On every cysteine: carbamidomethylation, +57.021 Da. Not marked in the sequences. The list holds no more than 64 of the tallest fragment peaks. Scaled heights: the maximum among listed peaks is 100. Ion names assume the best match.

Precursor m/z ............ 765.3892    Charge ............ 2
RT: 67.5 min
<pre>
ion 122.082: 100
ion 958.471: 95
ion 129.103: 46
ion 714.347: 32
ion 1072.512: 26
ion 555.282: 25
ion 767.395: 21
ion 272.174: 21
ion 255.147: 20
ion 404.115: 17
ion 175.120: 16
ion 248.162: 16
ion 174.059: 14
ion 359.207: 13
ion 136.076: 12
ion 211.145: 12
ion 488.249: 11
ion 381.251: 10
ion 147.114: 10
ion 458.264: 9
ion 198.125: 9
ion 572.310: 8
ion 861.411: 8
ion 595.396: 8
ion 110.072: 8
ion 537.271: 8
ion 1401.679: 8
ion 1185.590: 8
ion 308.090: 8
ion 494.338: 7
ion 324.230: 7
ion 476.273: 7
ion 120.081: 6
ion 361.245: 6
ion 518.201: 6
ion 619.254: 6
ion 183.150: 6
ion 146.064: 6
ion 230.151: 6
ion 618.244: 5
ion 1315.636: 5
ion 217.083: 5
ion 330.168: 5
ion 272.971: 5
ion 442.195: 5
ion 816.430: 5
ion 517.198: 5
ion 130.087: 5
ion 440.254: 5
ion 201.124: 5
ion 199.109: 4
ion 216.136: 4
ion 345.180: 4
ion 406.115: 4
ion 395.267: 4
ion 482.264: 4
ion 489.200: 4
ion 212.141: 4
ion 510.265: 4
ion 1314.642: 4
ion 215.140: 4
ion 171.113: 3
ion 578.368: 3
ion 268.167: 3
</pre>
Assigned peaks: y1 +R 175.120, y2 +P 272.174, y3 +S 359.207, y4 +E 488.249, y6 +PE 714.347, y7 +F 861.411, y8 +P 958.471, y9 +N 1072.512, y10 +L 1185.590, y11 +E 1314.642, y12 +S 1401.679, b2 +KS 216.136, b3 +E 345.180, b4 +L 458.264, b5 +N 572.310, b7 +PF 816.430, y2-NH3 255.147, b2-H2O 198.125, b2-NH3 199.109, b4-H2O 440.254, b5-NH3 555.282, int. SE 217.083, int. SEL 330.168, Imm-F 120.081, y11 13C 1315.636
Proposed sequence: KSELNPFPEESPR
Confidence: 0.99
Mods: none | Elemental formula: C67H104N18O23 | Precursor mass error: +7.6 ppm | Intensity explained: 47% | Neutral mass: 1528.764 Da

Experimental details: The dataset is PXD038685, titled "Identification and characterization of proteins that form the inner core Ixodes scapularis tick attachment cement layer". Species in the dataset: Ixodes scapularis and Oryctolagus cuniculus. Proteins were cut into peptides with trypsin. Instrument for these spectra: Q Exactive HF.